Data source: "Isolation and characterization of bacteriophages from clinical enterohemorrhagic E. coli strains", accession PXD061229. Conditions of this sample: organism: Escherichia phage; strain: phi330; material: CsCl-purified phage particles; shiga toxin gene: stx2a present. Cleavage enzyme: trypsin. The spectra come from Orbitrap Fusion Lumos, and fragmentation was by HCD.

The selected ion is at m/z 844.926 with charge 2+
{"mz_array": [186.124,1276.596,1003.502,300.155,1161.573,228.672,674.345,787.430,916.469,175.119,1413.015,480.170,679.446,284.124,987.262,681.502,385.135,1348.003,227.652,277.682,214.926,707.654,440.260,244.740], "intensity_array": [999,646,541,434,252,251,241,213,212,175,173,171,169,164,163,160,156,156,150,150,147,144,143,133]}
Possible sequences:
1. ADIIDSASEIEELQR - tentative, 45%
2. ADLIDSASEIEELQR - tentative, 45%
Neutral mass: 1687.837 Da
Ions assigned (top candidate): 175.12 (y1+) | 300.16 (b3+) | 674.35 (y5+) | 787.43 (y6+) | 916.47 (y7+) | 1003.50 (y8+) | 1161.57 (y10+) | 1276.60 (y11+)